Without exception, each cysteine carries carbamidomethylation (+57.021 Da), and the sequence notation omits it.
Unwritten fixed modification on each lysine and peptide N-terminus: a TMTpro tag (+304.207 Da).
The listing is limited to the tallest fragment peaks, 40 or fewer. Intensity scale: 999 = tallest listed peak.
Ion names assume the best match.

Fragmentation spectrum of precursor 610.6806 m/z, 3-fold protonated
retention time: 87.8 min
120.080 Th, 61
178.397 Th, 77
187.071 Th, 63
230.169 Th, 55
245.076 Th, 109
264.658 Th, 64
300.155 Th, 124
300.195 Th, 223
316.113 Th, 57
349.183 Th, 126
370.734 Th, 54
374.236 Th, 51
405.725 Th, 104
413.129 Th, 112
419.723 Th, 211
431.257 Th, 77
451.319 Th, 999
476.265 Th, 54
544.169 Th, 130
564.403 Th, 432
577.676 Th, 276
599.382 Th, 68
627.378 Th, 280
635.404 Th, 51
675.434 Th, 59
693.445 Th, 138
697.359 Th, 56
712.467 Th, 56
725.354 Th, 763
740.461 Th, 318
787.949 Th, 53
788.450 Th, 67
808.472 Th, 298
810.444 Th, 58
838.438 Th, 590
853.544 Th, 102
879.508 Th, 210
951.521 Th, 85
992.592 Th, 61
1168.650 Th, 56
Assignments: int. AD at 187.071 | int. DE at 245.076 | int. LAD at 300.155 | int. ADE at 316.113 | b2-H3PO4 at 431.257 | y1 at 451.319 | y2 at 564.403 | b4-H3PO4 at 627.378 | y3-H2O at 675.434 | y3 at 693.445 | a4 at 697.359 | b4 at 725.354 | b5-H3PO4 at 740.461 | y4 at 808.472 | a5 at 810.444 | b5 at 838.438 | b6-H3PO4 at 853.544 | y5 at 879.508 | b6 at 951.521 | y6 at 992.592 | b9-H3PO4 at 1168.650
Proposed peptide: S[Phospho]GPVILADEIK, probability 0.99
Modifications: phosphorylation on S1; Calculated monoisotopic mass: 1829.0197 Da; Intensity explained: 72%; Protein match: Arfaptin-1 (ARFIP1, P53367); Residues: 108-118; Residues whose order the peaks leave open: S1-V4

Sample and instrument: The sample material stems from Homo sapiens. Digestion: trypsin. Run on Orbitrap Fusion Lumos, fragmented with HCD.